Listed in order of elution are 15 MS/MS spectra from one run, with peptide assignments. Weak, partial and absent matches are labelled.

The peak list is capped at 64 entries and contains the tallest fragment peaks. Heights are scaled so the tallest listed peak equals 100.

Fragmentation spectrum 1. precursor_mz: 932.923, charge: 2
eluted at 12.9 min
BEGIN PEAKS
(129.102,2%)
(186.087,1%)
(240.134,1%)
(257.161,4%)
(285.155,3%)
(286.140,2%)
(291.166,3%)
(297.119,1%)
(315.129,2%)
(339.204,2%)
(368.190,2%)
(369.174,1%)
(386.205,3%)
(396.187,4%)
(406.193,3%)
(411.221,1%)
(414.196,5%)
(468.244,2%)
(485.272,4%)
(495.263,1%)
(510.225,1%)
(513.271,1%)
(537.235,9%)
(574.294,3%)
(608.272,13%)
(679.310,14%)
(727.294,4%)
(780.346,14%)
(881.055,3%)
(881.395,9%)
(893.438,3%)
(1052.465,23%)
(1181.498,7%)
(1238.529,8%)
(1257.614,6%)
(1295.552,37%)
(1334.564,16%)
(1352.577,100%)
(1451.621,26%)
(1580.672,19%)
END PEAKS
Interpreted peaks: y3 (291.166); y4 (406.193); y5 (537.235); y6 (608.272); y7 (679.310); y8 (780.346); y9 (881.395); y11 (1052.465); y12 (1181.498); y13 (1238.529); y14 (1295.552); y15 (1352.577); y16 (1451.621); y17 (1580.672); b3 (186.087); b4 (285.155); b5 (414.196); b6 (513.271); y1-18 (129.102); y15-18 (1334.564); b5-18 (396.187); b6-18 (495.263); a4 (257.161); a5 (386.205); a6 (485.272); internal GVE (286.140)
Possible sequences:
- GAGVEVGGGEGNTTAAMDGSK (prob. 0.99)
Mods: none; Explained intensity: 91%; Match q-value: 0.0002; Observed mass: 1863.831 Da

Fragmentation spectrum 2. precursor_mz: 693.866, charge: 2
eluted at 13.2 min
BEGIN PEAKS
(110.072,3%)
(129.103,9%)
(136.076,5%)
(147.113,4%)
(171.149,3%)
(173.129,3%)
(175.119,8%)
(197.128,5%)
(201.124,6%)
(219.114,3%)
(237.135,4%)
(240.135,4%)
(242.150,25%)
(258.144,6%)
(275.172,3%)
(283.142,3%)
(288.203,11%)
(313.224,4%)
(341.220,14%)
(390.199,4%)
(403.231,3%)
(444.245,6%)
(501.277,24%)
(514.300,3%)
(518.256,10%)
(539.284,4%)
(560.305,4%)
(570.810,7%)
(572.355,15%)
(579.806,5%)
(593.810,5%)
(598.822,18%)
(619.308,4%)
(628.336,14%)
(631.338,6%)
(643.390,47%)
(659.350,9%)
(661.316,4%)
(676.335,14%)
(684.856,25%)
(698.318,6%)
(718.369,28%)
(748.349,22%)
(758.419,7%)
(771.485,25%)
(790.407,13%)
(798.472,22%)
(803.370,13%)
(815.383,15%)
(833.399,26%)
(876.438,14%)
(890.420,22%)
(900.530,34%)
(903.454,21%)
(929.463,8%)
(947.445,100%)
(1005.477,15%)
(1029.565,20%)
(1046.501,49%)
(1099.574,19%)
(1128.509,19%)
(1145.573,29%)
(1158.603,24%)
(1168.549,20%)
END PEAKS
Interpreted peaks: y1 (175.119); y6 (572.355); y7 (643.390); y8 (771.485); y9 (900.530); y10 (1029.565); y11 (1158.603); y11(2+) (579.806); b7 (815.383); y11-18(2+) (570.810); a2 (201.124); prec-18(2+) (684.856)
Possible sequences:
- EVEEEKAAAALAR (prob. 0.98)
Mods: none; Explained intensity: 25%; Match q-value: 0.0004; Observed mass: 1385.717 Da

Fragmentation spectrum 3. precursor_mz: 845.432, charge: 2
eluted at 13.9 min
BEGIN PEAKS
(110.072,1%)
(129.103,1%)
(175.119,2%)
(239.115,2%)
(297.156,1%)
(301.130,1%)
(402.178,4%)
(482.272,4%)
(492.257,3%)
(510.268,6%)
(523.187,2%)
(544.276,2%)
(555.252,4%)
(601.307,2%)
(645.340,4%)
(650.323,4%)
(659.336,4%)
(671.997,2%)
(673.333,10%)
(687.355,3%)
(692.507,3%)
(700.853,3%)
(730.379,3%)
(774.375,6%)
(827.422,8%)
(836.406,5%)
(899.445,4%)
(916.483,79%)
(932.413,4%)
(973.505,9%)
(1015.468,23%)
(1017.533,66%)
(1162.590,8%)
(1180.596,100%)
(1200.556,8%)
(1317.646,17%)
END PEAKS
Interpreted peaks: y1 (175.119); y9 (916.483); y10 (1017.533); y11 (1180.596); y12 (1317.646); y12(2+) (659.336); b5 (510.268); b6 (673.333); b7 (774.375); y9-17 (899.445); y11-18 (1162.590); y12-18(2+) (650.323); y13-18(2+) (700.853); b5-18 (492.257); a5 (482.272); a6 (645.340); internal TH (239.115); internal HY (301.130); internal THY (402.178); immonium H (110.072)
Possible sequences:
- TGITHYTPNTGTSALR (prob. 0.90)
Mods: none; Explained intensity: 81%; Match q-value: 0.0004; Observed mass: 1688.849 Da

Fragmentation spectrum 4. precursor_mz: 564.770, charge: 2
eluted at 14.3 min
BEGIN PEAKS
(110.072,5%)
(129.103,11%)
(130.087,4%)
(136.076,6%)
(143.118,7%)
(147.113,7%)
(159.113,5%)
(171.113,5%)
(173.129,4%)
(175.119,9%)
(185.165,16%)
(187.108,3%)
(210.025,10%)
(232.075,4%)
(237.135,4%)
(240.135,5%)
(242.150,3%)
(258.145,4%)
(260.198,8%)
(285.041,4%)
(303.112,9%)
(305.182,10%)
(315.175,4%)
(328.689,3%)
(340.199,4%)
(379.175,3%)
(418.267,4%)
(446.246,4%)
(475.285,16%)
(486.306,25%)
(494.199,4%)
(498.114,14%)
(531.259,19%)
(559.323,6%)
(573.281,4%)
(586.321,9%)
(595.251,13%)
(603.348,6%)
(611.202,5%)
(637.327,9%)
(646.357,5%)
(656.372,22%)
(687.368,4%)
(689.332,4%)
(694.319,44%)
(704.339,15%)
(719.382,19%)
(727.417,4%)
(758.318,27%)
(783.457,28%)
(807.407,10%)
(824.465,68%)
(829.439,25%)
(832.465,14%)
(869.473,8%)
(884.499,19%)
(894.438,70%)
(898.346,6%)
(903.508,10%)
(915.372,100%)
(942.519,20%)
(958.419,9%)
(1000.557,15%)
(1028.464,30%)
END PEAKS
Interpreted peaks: y1 (175.119); y3 (379.175); y4 (494.199); y5 (595.251); y6 (758.318); y8 (958.419); b2 (171.113); b3 (258.145); y6-64 (694.319); y8-64 (894.438); b3-18 (240.135); a2 (143.118); immonium Y (136.076)
Possible sequences:
- AVSLYTDM(ox)GR (prob. 0.90)
Mods: oxidation on M8; Explained intensity: 24%; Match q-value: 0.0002; Observed mass: 1127.525 Da

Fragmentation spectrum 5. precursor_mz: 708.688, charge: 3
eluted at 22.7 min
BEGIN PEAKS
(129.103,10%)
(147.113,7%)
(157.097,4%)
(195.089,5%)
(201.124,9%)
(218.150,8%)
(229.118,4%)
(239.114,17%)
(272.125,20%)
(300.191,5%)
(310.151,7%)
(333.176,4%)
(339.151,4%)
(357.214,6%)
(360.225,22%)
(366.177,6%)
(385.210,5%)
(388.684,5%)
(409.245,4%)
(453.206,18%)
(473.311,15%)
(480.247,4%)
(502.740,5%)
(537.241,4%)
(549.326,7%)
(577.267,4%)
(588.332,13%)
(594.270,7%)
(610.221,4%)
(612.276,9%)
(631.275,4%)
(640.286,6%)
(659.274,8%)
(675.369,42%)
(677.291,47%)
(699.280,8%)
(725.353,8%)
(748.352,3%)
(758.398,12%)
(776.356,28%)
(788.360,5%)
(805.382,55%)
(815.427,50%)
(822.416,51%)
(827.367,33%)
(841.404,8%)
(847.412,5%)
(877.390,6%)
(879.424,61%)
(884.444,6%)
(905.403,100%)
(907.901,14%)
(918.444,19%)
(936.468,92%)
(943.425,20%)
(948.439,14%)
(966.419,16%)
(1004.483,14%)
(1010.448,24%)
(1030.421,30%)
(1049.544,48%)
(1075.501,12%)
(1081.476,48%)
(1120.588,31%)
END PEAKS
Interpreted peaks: y1 (147.113); y5 (549.326); y8 (822.416); y9 (936.468); y10 (1049.544); y11 (1120.588); b6 (677.291); b6(2+) (339.151); b7 (776.356); b7(2+) (388.684); b8 (905.403); b8(2+) (453.206); b9 (1004.483); b9(2+) (502.740); b10 (1075.501); b15(2+) (788.360); y1-18 (129.103); y8-17 (805.382); y9-18 (918.444); b6-18 (659.274); b8-64 (841.404); internal EV-28 (201.124); internal EV (229.118)
Possible sequences:
- M(ox)KSANEVEVALNDGTSTTLK (prob. 0.90)
Mods: oxidation on M1; Explained intensity: 50%; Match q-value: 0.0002; Observed mass: 2123.042 Da

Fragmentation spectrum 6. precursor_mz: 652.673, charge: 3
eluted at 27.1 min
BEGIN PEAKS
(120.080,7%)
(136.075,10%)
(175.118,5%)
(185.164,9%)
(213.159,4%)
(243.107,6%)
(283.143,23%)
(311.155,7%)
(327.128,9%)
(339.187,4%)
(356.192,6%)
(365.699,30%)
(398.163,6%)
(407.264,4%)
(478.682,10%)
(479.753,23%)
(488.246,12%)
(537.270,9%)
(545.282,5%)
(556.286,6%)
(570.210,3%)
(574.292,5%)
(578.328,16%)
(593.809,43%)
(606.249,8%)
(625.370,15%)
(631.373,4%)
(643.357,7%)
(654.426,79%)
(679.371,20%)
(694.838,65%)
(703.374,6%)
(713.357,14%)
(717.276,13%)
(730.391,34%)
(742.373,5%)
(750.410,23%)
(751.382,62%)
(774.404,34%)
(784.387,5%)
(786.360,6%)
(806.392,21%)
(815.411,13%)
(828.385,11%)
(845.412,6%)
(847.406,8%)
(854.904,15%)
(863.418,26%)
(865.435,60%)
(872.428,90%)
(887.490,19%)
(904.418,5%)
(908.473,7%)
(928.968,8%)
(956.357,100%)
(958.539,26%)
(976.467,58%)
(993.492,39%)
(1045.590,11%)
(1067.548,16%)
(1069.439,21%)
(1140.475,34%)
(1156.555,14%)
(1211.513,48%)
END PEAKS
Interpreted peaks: y1 (175.118); y6 (643.357); y7 (730.391); y7(2+) (365.699); y8 (845.412); y9(2+) (479.753); y10(2+) (537.270); y11(2+) (593.809); y13(2+) (694.838); y14(2+) (751.382); y15(2+) (815.411); y16(2+) (872.428); y17(2+) (928.968); b2 (213.159); y7-17 (713.357); y8-17 (828.385); y14-18(2+) (742.373); y15-18(2+) (806.392); y16-18(2+) (863.418); a2 (185.164); internal INQ (356.192)
Possible sequences:
- VINQLSDLDLDSPGASRR (prob. 0.99)
Mods: none; Explained intensity: 37%; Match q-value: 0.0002; Observed mass: 1954.997 Da

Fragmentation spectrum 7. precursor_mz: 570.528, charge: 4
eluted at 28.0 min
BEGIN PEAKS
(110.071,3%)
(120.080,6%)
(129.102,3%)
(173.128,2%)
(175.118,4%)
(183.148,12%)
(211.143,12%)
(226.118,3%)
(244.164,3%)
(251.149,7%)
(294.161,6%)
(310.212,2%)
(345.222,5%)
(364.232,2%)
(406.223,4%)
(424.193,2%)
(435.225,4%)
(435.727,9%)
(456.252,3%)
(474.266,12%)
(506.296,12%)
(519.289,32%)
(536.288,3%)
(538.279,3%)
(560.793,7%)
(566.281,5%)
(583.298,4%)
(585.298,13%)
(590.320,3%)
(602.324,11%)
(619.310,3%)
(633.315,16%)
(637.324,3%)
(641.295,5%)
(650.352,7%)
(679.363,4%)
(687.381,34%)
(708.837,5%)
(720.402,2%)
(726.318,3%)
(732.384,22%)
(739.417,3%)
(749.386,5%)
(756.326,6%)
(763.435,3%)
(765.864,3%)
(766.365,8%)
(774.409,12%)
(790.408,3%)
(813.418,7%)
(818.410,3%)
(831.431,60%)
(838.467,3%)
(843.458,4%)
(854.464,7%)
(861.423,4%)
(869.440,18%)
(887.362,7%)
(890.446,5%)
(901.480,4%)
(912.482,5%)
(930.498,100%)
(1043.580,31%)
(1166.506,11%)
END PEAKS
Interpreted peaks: y1 (175.118); y3 (345.222); y4 (474.266); y5 (602.324); y6 (749.386); b2 (251.149); b3 (364.232); b5 (536.288); b6 (637.324); b14(2+) (765.864); y4-18 (456.252); y5-17 (585.298); y7-17(2+) (424.193); b6-18 (619.310); immonium H (110.071); immonium F (120.080)
Possible sequences:
- IHLGDTPHTLTNDDFQELGR (prob. 0.90)
Mods: none; Explained intensity: 14%; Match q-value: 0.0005; Observed mass: 2278.083 Da

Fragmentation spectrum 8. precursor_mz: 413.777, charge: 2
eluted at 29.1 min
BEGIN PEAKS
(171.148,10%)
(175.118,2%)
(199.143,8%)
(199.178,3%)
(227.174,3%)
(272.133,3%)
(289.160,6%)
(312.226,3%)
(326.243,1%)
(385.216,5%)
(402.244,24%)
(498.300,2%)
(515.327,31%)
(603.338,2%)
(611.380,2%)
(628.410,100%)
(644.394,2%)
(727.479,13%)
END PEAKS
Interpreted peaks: y1 (175.118); y3 (289.160); y4 (402.244); y5 (515.327); y6 (628.410); y7 (727.479); b2 (199.143); b3 (312.226); y3-17 (272.133); y4-17 (385.216); y5-17 (498.300); y6-17 (611.380); a2 (171.148); internal LL-28 (199.178); internal LL (227.174); internal VLL (326.243)
Possible sequences:
- VVLLLGGR (prob. 0.99)
Mods: none; Explained intensity: 98%; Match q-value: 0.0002; Observed mass: 825.539 Da

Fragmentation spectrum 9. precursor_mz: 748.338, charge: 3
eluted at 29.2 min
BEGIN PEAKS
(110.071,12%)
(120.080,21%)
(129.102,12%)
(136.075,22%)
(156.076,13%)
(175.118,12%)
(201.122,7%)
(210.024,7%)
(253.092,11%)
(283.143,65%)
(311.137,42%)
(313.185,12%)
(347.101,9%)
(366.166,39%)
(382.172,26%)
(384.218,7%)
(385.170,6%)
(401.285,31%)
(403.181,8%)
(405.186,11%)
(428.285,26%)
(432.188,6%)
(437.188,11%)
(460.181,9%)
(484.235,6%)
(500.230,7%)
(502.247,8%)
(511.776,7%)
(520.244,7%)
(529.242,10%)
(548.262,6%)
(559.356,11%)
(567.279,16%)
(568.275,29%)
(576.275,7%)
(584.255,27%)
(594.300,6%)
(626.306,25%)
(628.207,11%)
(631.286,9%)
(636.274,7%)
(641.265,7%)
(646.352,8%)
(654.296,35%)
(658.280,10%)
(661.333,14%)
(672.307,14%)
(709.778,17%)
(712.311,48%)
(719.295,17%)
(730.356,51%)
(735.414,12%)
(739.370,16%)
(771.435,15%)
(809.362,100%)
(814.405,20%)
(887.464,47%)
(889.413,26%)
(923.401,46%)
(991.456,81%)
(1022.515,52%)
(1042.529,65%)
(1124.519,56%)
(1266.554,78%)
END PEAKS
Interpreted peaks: y1 (156.076); y4 (437.188); y5 (584.255); y7 (712.311); y8 (809.362); y8(2+) (405.186); y9 (923.401); b2 (311.137); b3 (382.172); y13-18(2+) (709.778); a2 (283.143); internal ALQ (313.185); immonium H (110.071); immonium F (120.080); immonium Y (136.075)
Possible sequences:
- FYALQALHTC(cam)DNPGAFSGHH (prob. 0.90)
Mods: carbamidomethylation on C10; Explained intensity: 33%; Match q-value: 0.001; Observed mass: 2241.992 Da

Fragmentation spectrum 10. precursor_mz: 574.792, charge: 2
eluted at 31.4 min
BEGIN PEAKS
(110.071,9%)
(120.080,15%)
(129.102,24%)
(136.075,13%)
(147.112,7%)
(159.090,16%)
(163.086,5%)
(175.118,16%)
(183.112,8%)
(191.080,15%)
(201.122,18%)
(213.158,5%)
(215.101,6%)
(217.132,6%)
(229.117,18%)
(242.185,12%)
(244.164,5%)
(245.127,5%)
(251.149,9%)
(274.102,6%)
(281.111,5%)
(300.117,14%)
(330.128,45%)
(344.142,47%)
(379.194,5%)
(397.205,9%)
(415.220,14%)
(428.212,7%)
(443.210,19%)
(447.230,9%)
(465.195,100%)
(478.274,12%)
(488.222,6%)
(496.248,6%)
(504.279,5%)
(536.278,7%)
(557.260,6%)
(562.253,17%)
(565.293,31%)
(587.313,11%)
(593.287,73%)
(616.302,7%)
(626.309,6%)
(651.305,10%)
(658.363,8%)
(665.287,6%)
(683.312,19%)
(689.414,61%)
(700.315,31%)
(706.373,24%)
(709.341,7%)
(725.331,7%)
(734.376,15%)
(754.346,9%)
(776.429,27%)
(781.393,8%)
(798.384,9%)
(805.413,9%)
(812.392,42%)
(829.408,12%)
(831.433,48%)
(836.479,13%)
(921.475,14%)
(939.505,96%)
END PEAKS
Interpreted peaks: y2 (281.111); y4 (465.195); y5 (593.287); y6 (706.373); b2 (229.117); b3 (344.142); b4 (443.210); a2 (201.122); internal PSD (300.117); internal DDV (330.128); internal KPSD (428.212); immonium F (120.080)
Possible sequences:
- IDDVIKPSDF (prob. 0.99)
Mods: none; Explained intensity: 33%; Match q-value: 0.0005; Observed mass: 1147.569 Da

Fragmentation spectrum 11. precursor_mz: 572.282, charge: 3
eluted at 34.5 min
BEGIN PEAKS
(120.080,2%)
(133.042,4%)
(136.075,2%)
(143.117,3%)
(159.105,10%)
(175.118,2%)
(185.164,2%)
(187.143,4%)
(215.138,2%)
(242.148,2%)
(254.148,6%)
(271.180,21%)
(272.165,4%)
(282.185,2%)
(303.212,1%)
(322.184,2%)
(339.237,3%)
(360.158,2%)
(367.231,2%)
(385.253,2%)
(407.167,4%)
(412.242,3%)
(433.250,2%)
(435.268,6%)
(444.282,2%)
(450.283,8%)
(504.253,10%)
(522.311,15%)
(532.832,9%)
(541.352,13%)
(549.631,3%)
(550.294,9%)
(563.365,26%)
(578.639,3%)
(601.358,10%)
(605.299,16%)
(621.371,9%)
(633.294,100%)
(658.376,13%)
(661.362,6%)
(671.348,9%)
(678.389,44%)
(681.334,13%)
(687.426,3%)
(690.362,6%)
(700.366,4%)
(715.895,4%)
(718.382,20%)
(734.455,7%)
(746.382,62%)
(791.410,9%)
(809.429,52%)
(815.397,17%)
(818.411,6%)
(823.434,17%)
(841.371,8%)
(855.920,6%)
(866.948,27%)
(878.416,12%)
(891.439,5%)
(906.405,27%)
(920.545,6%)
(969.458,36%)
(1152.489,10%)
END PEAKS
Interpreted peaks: y2 (303.212); y3 (450.283); y4 (563.365); y4(2+) (282.185); y5 (678.389); y6 (809.429); y7 (969.458); b4 (504.253); b5 (633.294); b6 (746.382); b7 (906.405); y3-17 (433.250); y5-17 (661.362); a5 (605.299); a6 (718.382); a7 (878.416); internal MDL (360.158); immonium F (120.080); immonium C(cam) (133.042)
Possible sequences:
- ARFEELC(cam)MDLFRK (prob. 0.99)
Mods: carbamidomethylation on C7; Explained intensity: 57%; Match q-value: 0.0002; Observed mass: 1713.824 Da

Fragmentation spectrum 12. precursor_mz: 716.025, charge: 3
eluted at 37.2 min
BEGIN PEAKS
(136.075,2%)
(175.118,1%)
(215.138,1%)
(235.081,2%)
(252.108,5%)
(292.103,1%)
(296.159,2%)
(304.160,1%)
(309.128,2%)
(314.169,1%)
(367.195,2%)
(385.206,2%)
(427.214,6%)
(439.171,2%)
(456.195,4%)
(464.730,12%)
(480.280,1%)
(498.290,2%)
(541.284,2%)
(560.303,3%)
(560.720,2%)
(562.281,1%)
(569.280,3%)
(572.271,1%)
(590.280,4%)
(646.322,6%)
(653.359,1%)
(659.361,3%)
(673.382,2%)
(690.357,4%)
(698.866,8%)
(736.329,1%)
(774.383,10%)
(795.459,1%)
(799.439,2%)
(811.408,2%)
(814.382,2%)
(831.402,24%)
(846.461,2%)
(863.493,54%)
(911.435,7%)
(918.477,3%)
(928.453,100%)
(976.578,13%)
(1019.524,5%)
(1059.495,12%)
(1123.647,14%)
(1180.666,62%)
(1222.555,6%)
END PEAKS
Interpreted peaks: y1 (175.118); y6 (646.322); y8 (774.383); y9 (831.402); y10 (928.453); y10(2+) (464.730); y11 (1059.495); y12 (1222.555); b3 (314.169); b4 (385.206); b5 (498.290); b8 (795.459); y5-17 (572.271); y9-17 (814.382); y10-17 (911.435); b3-18 (296.159); b4-18 (367.195); b5-18 (480.280); a2 (215.138); internal PTVE (427.214); internal PTVEY (590.280); immonium Y (136.075)
Possible sequences:
- ELAALPTVEYMPGGAGQNTAR (prob. 0.99)
Mods: none; Explained intensity: 50%; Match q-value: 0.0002; Observed mass: 2145.053 Da

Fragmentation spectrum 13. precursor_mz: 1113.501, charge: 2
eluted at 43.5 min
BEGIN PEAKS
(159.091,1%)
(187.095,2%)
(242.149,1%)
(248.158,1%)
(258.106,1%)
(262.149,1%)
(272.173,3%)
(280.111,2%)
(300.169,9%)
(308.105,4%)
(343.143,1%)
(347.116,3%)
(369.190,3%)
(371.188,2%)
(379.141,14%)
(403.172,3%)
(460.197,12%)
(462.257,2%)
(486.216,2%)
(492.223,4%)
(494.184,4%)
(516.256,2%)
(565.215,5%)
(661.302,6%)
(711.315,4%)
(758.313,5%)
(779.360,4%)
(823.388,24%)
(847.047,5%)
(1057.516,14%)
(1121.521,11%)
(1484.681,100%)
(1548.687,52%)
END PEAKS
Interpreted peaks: y2 (248.158); y4 (462.257); y10 (1121.521); y14 (1548.687); b2 (300.169); b3 (460.197); a2 (272.173); internal C(cam)FA (379.141); internal WC(cam)F (494.184); internal WC(cam)FA (565.215); immonium W (159.091)
Possible sequences:
- IWC(cam)FAPDTNGPNM(ox)MIDVTK (prob. 0.45)
- IWC(cam)FAPDTNGPNMM(ox)IDVTK (prob. 0.45)
The site of the modification is ambiguous.
Observed mass: 2224.987 Da

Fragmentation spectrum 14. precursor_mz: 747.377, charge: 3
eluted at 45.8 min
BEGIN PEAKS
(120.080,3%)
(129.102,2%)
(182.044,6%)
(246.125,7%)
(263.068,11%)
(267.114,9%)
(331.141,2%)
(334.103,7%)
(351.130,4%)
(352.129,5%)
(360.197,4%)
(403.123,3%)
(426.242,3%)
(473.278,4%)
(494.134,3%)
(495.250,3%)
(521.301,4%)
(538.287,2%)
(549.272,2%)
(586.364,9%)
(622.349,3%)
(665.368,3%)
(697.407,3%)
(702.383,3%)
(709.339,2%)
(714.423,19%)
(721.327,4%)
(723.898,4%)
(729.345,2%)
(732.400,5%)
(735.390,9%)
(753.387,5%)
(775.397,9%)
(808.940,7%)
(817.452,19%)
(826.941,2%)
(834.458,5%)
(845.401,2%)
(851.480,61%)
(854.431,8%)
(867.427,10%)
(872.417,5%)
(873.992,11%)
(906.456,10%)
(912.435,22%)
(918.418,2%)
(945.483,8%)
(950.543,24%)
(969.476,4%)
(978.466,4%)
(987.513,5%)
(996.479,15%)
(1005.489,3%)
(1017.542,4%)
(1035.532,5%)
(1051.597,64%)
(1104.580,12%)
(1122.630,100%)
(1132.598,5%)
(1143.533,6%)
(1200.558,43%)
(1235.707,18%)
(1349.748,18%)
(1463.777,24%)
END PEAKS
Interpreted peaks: y3 (360.197); y4 (473.278); y5 (586.364); y6 (714.423); y7 (851.480); y7(2+) (426.242); y8 (950.543); y9 (1051.597); y10 (1122.630); y11 (1235.707); y12 (1349.748); y13 (1463.777); y13(2+) (732.400); y15(2+) (817.452); y16(2+) (873.992); b2 (263.068); b3 (334.103); b4 (494.134); y7-17 (834.458); y13-17(2+) (723.898); y15-17(2+) (808.940); y17-17(2+) (945.483); internal C(cam)LG (331.141)
Possible sequences:
- DM(ox)AC(cam)LGLNNLATVHQLLANR (prob. 0.99)
Mods: oxidation on M2 and carbamidomethylation on C4; Explained intensity: 62%; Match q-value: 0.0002; Observed mass: 2239.109 Da

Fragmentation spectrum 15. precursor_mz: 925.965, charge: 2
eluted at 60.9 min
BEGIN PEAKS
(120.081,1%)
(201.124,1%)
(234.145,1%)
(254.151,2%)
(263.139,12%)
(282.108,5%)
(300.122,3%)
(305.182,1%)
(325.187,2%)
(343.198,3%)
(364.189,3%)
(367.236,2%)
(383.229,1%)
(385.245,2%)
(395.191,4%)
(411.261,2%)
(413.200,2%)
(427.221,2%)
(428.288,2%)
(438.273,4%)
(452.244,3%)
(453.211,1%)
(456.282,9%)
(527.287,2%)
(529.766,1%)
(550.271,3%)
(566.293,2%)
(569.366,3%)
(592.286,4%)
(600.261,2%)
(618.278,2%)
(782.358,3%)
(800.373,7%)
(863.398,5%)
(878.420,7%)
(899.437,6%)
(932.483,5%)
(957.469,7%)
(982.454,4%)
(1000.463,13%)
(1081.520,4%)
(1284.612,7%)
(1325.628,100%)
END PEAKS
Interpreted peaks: y5 (592.286); y8 (863.398); y10 (1081.520); y12 (1325.628); b3 (300.122); b4 (413.200); b3-18 (282.108); b4-18 (395.191); internal SL (201.124); internal PSLI (411.261); immonium F (120.081)
Possible sequences:
- DPSLIPFFAGVDMASQR (prob. 0.90)
Mods: none; Explained intensity: 51%; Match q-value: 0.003; Observed mass: 1849.915 Da

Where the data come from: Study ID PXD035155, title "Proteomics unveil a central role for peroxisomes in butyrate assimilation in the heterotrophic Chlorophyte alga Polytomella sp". The sample analysed here came from Polytomella sp. SAG 198.80. The study asks which metabolic pathways let the non-photosynthetic green alga Polytomella sp. assimilate butyrate, a volatile fatty acid found in dark fermentation effluents. Cells were grown on acetate or butyrate at 1 gC/L, sampled in exponential phase and compared by label-free quantitative proteomics, with three biological replicates per carbon source. Experimental condition: strain: SAG 198.80; material: cells; medium: HAP medium with acetate (1 gC/L); time: exponential growth phase. Protein cleavage by trypsin. The data come from Q Exactive HF.